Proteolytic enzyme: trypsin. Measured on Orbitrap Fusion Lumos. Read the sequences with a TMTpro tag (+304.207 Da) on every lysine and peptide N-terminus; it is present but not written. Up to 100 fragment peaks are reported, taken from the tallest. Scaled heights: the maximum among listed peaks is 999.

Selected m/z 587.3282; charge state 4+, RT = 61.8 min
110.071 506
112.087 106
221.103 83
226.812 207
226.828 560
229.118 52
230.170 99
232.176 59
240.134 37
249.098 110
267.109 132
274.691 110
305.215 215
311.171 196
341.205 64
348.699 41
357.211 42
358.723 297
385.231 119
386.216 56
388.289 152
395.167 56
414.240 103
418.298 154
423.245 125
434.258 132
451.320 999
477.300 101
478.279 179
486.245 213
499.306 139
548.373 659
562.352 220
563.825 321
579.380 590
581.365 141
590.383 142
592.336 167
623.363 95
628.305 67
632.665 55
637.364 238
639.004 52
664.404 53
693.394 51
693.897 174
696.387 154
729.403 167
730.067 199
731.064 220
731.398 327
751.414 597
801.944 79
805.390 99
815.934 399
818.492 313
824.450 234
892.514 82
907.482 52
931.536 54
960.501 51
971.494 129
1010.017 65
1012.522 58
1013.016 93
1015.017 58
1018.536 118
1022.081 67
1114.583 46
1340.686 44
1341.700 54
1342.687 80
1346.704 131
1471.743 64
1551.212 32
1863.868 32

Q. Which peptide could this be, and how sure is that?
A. EMKEFLDEHQK 99%

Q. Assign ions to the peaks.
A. 110.07: immonium H; 305.22: whole tag; 358.72: y3++; 395.17: internal EHQ; 414.24: y4-H2O++; 423.25: y4++; 434.26: b1+; 451.32: y1+; 499.31: b3++; 562.35: y2-NH3+; 563.83: b4++; 579.38: y2+; 632.67: b10+++; 637.36: b5++; 693.39: internal MKE; 693.90: b6++; 751.41: b7++; 815.93: b8++; 960.50: y5+